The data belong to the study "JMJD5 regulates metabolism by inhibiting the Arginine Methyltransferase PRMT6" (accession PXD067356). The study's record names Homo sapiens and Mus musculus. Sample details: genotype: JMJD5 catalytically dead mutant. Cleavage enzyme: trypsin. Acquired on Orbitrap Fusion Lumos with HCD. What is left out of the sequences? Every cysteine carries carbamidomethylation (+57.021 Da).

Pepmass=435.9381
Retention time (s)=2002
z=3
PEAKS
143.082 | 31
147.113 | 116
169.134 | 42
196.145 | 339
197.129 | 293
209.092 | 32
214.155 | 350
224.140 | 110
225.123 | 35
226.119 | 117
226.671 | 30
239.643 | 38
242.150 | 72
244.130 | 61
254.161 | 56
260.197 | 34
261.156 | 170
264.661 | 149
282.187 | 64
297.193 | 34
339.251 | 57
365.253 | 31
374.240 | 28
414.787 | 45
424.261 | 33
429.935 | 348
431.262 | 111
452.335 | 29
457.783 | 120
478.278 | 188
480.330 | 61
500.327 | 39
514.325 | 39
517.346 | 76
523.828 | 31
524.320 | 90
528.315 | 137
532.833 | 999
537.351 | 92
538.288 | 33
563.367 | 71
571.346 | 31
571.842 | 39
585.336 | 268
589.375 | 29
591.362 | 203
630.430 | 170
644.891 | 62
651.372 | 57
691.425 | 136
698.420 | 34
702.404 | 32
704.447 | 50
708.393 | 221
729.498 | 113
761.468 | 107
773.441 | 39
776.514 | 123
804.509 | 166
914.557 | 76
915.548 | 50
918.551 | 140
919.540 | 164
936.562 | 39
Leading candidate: QIPRILGPGLNK
Est. probability: 99%
Next best: none in contention
Modified residues: none; Formula: C59H104N18O15; Theoretical neutral mass: 1304.7929 Da; Error: -0.3 ppm; Matched intensity: 59%; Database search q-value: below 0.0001; Order taken from the database: P3-I5
Peak assignments:
147.113	y1
214.155	a2
224.140	b2-H2O
225.123	b2-NH3
239.643	b4-NH3++
242.150	b2
244.130	y2-NH3
254.161	int. PR
261.156	y2
264.661	y5++
374.240	y3
429.935	p-H2O+++
431.262	y4
457.783	b9-H2O++
478.278	b4-NH3
480.330	int. IPRI
514.325	b10-H2O++
524.320	y10-NH3++
528.315	y5
532.833	y10++
537.351	int. PRILG
571.346	b11-H2O++
571.842	b11-NH3++
585.336	y6
589.375	y11++
591.362	b5-NH3
698.420	y7
704.447	b6-NH3
761.468	b7-NH3
914.557	b9-H2O
915.548	b9-NH3